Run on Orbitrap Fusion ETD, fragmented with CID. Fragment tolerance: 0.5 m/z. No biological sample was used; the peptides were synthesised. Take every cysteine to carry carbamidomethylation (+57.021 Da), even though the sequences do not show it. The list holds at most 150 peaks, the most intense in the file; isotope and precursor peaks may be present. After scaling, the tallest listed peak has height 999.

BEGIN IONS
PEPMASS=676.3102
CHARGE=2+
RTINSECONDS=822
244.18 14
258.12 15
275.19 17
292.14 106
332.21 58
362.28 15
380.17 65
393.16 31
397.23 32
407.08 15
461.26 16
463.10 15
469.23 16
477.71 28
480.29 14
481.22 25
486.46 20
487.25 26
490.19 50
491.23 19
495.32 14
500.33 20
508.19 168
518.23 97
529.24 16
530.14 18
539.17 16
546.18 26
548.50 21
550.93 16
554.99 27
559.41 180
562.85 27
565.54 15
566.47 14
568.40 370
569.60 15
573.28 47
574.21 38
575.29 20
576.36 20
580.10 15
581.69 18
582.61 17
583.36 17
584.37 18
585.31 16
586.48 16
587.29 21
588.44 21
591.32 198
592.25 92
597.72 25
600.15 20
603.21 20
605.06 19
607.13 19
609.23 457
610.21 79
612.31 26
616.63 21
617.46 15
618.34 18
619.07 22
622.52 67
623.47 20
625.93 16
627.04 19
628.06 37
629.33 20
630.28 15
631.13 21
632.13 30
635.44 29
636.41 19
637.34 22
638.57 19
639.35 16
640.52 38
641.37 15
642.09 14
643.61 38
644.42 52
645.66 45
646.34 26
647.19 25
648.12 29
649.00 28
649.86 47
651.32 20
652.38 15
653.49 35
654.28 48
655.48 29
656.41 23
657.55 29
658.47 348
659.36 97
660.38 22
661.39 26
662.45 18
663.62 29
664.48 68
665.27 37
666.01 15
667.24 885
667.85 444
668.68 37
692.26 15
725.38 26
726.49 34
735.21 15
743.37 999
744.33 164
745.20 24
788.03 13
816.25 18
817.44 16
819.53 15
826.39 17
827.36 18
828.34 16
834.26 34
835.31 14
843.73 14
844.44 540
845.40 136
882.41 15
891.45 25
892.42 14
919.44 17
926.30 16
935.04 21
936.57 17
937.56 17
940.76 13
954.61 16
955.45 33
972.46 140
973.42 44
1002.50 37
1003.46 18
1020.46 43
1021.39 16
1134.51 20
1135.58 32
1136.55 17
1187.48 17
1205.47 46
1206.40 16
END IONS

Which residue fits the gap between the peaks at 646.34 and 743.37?
The residue mass of proline (P) is 97.05, which matches the gap of 97.03.

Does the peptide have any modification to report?
Modifications to report: none.

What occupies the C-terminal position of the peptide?
K (lysine).

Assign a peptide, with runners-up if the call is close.
TDYQTPQGENAK (confident)

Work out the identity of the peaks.
y3 = 332.21 | b3 = 380.17 | b4-18 = 490.19 | b4 = 508.19 | y5 = 518.23 | y10-18(2+) = 559.41 | y10(2+) = 568.40 | b5-18 = 591.32 | b5 = 609.23 | b5 iso1 = 610.21 | y6 = 646.34 | precursor-18(2+) = 667.24 | y7-18 = 725.38 | y7 = 743.37 | y7 iso1 = 744.33 | y8 = 844.44 | y8 iso1 = 845.40 | b8 = 891.45 | b8 iso1 = 892.42 | y9-17 = 955.45 | y9 = 972.46 | y9 iso1 = 973.42 | b9-18 = 1002.50 | b9-18 iso1 = 1003.46 | b9 = 1020.46 | b9 iso1 = 1021.39 | y10 = 1135.58 | y10 iso1 = 1136.55 | b11 = 1205.47 | b11 iso1 = 1206.40

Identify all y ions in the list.
y3, y5, y6, y7, y8, y9 and y10.

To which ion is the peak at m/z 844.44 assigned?
The annotation at m/z 844.44 is y8, which stands for the last 8 residues (TPQGENAK), charge 1+.

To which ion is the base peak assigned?
For m/z 743.37, the assignment is y7: the last 7 residues (PQGENAK), charge 1+.